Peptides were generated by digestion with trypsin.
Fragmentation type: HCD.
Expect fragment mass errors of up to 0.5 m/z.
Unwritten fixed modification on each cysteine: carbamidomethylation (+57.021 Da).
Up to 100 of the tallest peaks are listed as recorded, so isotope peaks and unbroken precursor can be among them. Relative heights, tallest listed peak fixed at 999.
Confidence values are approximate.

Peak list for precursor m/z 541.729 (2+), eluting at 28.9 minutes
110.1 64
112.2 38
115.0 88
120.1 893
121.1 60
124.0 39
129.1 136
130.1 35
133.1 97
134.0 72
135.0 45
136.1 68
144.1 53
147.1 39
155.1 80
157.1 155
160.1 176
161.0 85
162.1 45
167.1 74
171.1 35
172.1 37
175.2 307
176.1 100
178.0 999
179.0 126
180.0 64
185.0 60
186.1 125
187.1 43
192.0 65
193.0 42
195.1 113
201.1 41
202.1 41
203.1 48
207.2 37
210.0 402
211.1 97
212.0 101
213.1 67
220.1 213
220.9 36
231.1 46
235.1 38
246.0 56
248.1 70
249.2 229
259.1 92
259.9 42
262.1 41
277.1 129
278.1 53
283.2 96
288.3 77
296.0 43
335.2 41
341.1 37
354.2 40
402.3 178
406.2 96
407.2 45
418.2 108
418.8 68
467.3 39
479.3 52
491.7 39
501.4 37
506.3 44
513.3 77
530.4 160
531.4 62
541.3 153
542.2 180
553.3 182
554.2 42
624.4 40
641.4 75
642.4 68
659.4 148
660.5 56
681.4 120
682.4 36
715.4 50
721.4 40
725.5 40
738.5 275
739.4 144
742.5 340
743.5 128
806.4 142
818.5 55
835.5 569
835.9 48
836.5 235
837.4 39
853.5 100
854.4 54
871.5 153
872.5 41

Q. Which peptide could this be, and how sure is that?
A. CSPGQFACR 0.99

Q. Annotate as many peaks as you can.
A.
- Imm-F, 120.1
- a1, 133.1
- y1-H2O, 157.1
- y1, 175.2
- a2, 220.1
- b2, 248.1
- y2, 335.2
- b4, 402.3
- y3, 406.2
- y7^2, 418.2
- b5-NH3, 513.3
- b5, 530.4
- b5 isotope, 531.4
- y4, 553.3
- y4 isotope, 554.2
- b6-H2O, 659.4
- b6-H2O isotope, 660.5
- y5, 681.4
- y5 isotope, 682.4
- y6-NH3, 721.4
- y6, 738.5
- y6 isotope, 739.4
- y7-NH3, 818.5
- y7, 835.5

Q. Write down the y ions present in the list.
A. y1, y2, y3, y4, y5, y6 and y7.

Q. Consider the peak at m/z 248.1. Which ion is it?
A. The peak at m/z 248.1 belongs to b2, i.e. the first 2 residues (CS), charge 1+.

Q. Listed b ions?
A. b2, b4 and b5.

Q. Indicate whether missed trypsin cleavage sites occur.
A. No site was missed.